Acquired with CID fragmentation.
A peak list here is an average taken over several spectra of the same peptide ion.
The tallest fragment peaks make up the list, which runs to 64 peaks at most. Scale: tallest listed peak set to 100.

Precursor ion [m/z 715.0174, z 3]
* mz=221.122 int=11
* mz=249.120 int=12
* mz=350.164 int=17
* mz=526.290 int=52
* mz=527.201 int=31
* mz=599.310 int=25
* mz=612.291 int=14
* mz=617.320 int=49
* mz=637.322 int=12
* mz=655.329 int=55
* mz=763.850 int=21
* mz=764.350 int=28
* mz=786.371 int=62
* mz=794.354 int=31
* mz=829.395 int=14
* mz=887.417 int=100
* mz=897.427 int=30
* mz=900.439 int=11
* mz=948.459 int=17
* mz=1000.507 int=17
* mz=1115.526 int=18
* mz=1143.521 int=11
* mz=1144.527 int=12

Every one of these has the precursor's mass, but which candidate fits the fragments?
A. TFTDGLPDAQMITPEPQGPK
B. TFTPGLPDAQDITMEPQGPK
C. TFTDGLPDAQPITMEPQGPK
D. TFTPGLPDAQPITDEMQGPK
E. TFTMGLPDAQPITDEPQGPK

TFTPGLPDAQDITMEPQGPK, candidate B. Series b and y, matched ions: 5 for A, 14 for B, 9 for C, 8 for D and 5 for E.

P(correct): 99%
Fragment ions: 221.122 (a2) | 249.120 (b2) | 350.164 (b3) | 526.290 (y5) | 527.201 (internal PDAQD) | 599.310 (b6-H2O) | 617.320 (b6) | 637.322 (y6-H2O) | 655.329 (y6) | 763.850 (y14²⁺) | 764.350 (y14²⁺ isotope) | 786.371 (y7) | 829.395 (b8) | 887.417 (y8) | 897.427 (y17²⁺) | 900.439 (b9) | 1000.507 (y9) | 1115.526 (y10) | 1143.521 (b11) | 1144.527 (b11 isotope)